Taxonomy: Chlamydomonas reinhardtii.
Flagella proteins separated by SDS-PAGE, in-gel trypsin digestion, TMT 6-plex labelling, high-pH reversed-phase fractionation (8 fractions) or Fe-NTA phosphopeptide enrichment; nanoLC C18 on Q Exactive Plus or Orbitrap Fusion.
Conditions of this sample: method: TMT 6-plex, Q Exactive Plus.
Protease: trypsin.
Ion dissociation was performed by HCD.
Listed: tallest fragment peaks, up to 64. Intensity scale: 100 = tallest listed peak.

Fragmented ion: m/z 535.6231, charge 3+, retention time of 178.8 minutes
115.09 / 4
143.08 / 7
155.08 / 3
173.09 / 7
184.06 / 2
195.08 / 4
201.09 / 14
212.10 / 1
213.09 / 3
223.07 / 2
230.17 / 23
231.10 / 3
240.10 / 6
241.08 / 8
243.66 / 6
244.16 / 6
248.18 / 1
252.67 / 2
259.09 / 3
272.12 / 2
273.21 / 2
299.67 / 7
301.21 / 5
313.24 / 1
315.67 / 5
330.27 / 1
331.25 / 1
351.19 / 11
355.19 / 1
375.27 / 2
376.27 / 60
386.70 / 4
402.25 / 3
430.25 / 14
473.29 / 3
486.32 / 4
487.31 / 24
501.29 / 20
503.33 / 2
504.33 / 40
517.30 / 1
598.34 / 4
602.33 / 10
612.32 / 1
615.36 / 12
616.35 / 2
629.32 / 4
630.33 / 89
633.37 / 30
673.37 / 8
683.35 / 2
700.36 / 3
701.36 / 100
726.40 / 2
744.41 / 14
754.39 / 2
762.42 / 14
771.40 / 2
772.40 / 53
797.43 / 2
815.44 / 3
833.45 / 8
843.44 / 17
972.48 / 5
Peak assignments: 701.36 is b5, 630.33 is b4, 376.27 is y1, 772.40 is b6, 504.33 is y2, 633.37 is y3, 487.31 is y2-NH3, 230.17 is intact tag, 501.29 is b3, 843.44 is b7, 762.42 is y4, 744.41 is y4-H2O, 201.09 is internal-EA, 430.25 is b2, 615.36 is y3-H2O, 602.33 is a4, 241.08 is internal-EE-H2O, 673.37 is a5, 833.45 is y5, 173.09 is internal-EA-CO, 143.08 is internal-AA, 244.16 is y2-NH3++, 972.48 is b8, 301.21 is b1, 115.09 is internal-AA-CO, 486.32 is y2-H2O, 259.09 is internal-EE, 473.29 is a3, 402.25 is a2, 231.10 is internal-EE-CO, 815.44 is y5-H2O, 273.21 is a1, 272.12 is internal-AEA, 683.35 is b5-H2O, 616.35 is y3-NH3, 754.39 is b6-H2O, 252.67 is y2++, 612.32 is b4-H2O
Possible peptides:
- [TMT6plex]-AEAEAAAEEQK[TMT6plex]	99%
Mods: a TMT 6/10/11-plex tag on the N-terminus and a TMT 6/10/11-plex tag on K11
Chemical formula: C62[13C]8H115N15[15N]2O25
Calculated mass: 1603.8459 Da
Backbone bonds with an ion: 10 of 10
Source protein: Flagellar radial spoke protein 3 (RSP3, P12759)
Protein's organism: Chlamydomonas reinhardtii
Observed mass: 1603.847 Da
Residues whose order the peaks leave open: none